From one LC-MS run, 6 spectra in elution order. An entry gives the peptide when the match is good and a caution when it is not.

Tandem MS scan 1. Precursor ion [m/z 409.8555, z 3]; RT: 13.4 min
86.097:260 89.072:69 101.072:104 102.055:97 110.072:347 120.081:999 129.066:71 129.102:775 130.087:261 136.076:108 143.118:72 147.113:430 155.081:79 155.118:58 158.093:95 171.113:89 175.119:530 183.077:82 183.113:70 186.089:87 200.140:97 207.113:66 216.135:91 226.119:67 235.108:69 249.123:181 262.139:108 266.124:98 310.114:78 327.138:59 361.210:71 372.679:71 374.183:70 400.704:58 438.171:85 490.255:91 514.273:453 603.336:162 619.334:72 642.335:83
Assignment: FEGDHQPQNR - good, 90%
Fragment ions: y1 +R = 175.119, y4 +PQN = 514.273, y5 +Q = 642.335, y1-NH3 = 158.093, a2 = 249.123, int. GDH = 310.114, int. GDHQ = 438.171, imm(Q) = 101.072, imm(E) = 102.055, imm(H) = 110.072, imm(F) = 120.081

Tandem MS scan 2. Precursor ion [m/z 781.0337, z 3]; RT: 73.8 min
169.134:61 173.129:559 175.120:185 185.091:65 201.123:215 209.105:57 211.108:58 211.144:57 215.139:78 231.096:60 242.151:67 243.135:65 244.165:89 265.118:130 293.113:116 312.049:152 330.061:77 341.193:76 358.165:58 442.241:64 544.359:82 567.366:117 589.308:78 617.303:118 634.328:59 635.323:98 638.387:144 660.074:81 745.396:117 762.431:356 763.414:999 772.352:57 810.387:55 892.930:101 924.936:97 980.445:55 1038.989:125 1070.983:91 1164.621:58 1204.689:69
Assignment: TVYETETSAMAHM[+15.9949]DVDQIRK - speculative, 35%; or TVYETETSAM[+15.9949]AHMDVDQIRK - speculative, 25%
These differ only in where the modification sits.
Fragment ions (first sequence): y4 = 544.359, y16++ = 924.936, y18++ +YE = 1070.983, b2 +TV = 201.123, y16-CH4SO++ = 892.930, y17-H2O++ = 980.445, y18-CH4SO++ = 1038.989, a2 = 173.129

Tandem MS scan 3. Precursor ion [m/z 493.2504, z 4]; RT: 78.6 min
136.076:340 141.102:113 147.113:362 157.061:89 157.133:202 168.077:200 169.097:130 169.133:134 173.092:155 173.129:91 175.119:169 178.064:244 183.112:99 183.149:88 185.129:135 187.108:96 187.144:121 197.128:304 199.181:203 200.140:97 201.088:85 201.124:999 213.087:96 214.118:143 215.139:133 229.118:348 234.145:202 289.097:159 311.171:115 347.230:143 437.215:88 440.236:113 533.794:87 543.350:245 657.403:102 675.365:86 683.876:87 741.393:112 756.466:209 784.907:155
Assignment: C[+57.0215]QLSDQQVREELHISK - good, 90%
Fragment ions: y1 +K = 147.113, y2 +S = 234.145, y3 +I = 347.230, y11++ = 683.876, y12++ +D = 741.393, y13++ +S = 784.907, b2 +C[+57.0215]Q = 289.097, y11-NH3++ = 675.365

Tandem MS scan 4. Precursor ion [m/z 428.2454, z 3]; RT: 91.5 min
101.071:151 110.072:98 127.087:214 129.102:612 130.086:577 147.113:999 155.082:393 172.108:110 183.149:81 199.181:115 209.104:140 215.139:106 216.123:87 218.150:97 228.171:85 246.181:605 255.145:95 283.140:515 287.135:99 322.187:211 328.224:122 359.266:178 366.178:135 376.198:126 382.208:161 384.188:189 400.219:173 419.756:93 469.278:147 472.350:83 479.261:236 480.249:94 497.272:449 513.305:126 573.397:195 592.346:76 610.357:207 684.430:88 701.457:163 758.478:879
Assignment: AHIPIGVTM[+15.9949]TVK - good, 90%
Fragment ions: y1 +K = 147.113, y2 +V = 246.181, b2 +AH = 209.104, b3 +I = 322.187, y1-H2O = 129.102, y1-NH3 = 130.086, y2-H2O = 228.171, imm(H) = 110.072

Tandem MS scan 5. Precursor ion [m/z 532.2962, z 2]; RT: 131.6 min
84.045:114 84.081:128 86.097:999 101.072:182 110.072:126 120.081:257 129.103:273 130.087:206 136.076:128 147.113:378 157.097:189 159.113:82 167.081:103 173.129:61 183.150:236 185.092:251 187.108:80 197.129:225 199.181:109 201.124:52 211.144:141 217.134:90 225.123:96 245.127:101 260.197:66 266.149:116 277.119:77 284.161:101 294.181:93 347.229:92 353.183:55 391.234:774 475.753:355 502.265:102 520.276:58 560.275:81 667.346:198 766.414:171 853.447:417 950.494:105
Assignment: LPSVFEPFK - firm, 99%
Fragment ions: y1 +K = 147.113, y2 +F = 294.181, y3 +P = 391.234, y4 +E = 520.276, y5 +F = 667.346, y6 +V = 766.414, y7 +S = 853.447, y8 +P = 950.494, y8++ = 475.753, b2 +LP = 211.144, y1-H2O = 129.103, y1-NH3 = 130.087, y4-H2O = 502.265, a2 = 183.150, int. PS-CO = 157.097, int. SV-CO = 159.113, int. PS-H2O = 167.081, int. PS = 185.092, int. SV = 187.108, int. PF-CO = 217.134, int. PF = 245.127, int. PSV-H2O = 266.149, int. FE = 277.119, int. PSV = 284.161, int. PSVFE = 560.275, imm(E-H2O) = 84.045, imm(K-NH3) = 84.081, imm(L/I) = 86.097, imm(F) = 120.081

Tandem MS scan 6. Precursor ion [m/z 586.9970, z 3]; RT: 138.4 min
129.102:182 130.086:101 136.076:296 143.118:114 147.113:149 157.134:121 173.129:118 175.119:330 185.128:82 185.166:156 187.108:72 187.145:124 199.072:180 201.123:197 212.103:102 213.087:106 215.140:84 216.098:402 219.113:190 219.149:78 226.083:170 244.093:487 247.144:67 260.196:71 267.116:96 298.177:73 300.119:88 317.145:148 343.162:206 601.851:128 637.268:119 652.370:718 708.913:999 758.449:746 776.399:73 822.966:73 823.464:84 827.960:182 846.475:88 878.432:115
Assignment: NEVITSLRDLTQTIR - firm, 99%
Fragment ions: y1 +R = 175.119, y7 = 846.475, y10++ +SLR = 601.851, y11++ +T = 652.370, y12++ +I = 708.913, y13++ +V = 758.449, y14++ +E = 822.966, b2 +NE = 244.093, b3 +V = 343.162, b2-H2O = 226.083, a2 = 216.098, int. SL-CO = 173.129, int. IT-CO = 187.145, int. SL = 201.123, int. IT = 215.140, y14++ M+1 = 823.464

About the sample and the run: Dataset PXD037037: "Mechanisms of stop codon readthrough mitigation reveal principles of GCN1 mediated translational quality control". Species listed for the study: Caenorhabditis elegans and Homo sapiens. Proteins were proteolysed with trypsin. Run on Q Exactive HF, fragmented with HCD.